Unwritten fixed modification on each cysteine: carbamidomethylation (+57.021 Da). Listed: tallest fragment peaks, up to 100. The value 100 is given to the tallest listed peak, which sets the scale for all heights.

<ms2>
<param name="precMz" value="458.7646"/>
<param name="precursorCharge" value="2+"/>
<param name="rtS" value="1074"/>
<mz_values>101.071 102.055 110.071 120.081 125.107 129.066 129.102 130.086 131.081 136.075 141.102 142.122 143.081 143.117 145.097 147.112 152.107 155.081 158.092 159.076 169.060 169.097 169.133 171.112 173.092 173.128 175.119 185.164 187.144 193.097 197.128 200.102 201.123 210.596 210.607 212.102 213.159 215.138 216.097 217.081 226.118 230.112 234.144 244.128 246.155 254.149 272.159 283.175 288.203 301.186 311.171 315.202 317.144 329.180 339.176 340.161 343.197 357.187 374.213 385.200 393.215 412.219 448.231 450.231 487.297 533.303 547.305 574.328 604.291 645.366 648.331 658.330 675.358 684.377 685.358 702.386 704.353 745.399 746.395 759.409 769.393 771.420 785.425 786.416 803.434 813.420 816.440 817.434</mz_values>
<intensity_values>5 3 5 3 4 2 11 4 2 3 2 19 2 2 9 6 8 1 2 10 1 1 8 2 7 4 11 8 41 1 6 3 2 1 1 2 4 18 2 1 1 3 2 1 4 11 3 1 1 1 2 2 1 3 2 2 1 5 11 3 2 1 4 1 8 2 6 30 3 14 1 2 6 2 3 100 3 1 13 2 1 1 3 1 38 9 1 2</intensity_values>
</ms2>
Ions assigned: 175.119 [y1 +R], 246.155 [y2 +A], 374.213 [y3 +Q], 487.297 [y4 +I], 574.328 [y5 +S], 645.366 [y6 +A], 702.386 [y7 +G], 803.434 [y8 +T], 215.138 [b2 +LT], 272.159 [b3 +G], 343.197 [b4 +A], 158.092 [y1-NH3], 357.187 [y3-NH3], 684.377 [y7-H2O], 685.358 [y7-NH3], 785.425 [y8-H2O], 393.215 [y8-H2O++], 197.128 [b2-H2O], 254.149 [b3-H2O], 412.219 [b5-H2O], 187.144 [a2], 315.202 [a4], 129.066 [internal GA], 131.081 [internal TG-CO], 159.076 [internal TG], 173.128 [internal SI-CO], 200.102 [internal QA], 201.123 [internal SI], 212.102 [internal TGA-H2O], 216.097 [internal GAS], 230.112 [internal TGA], 311.171 [internal SIQ-H2O], 317.144 [internal TGAS], 329.180 [internal SIQ], 101.071 [immonium Q]
ID: LTGASIQAR
Confidence: very strong, 99%
Chemical formula: C38H69N13O13
Monoisotopic mass: 915.5138 Da
Measured neutral mass: 915.515 Da
Stretches of unproven order: none

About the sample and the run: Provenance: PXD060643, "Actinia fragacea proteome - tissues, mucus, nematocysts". Sample species: Actinia fragacea. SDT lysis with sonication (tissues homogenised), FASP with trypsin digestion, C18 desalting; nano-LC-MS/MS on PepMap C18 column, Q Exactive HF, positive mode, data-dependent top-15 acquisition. The sample: material: nematocysts; extract: SDT buffer protein extract, trypsin digest. Proteins were proteolysed with trypsin. Measured on Q Exactive HF.